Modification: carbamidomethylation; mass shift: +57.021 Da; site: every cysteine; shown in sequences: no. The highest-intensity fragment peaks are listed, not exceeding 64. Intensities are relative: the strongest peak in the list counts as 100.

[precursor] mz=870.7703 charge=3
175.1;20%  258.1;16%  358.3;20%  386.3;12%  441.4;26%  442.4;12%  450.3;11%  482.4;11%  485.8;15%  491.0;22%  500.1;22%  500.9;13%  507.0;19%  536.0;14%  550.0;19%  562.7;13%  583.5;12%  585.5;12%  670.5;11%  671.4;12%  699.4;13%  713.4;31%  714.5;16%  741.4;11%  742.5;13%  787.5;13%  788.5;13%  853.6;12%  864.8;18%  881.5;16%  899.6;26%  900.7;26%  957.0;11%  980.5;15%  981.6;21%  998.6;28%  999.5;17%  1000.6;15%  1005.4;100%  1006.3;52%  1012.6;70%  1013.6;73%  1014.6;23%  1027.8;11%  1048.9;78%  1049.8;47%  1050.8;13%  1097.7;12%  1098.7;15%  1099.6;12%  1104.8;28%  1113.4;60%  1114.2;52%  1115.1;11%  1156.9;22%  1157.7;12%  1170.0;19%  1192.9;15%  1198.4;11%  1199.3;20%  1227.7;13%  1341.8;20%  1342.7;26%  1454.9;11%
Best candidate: GSAGLESPIAAELEEGEEKPSPEKR, very high, 99%
Chemical formula: C110H180N30O43
Explained intensity: 30%
Backbone bonds with an ion: 10 of 24
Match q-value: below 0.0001
From protein: RNA helicase-1 (TGME49_210370, A0A125YV61)
Protein positions: 393-417
Protein's organism: Toxoplasma gondii
Neutral mass: 2609.289 Da
Peak assignments: 175.1 = y1 | 358.3 = a5 | 386.3 = b5 | 485.8 = y8++ | 670.5 = y18+++ | 699.4 = b8 | 713.4 = y6 | 714.5 = y6 isotope | 742.5 = y20+++ | 957.0 = y17++ | 1005.4 = y18++ | 1048.9 = y19++ | 1113.4 = y20++ | 1170.0 = y21++ | 1198.4 = y22++ | 1454.9 = b15

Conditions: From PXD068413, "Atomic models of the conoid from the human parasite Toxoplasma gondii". The sample is from Toxoplasma gondii. The protease here was trypsin. The peptides were measured on Orbitrap Eclipse. Fragments were measured at unit resolution, so match them within 0.5 m/z.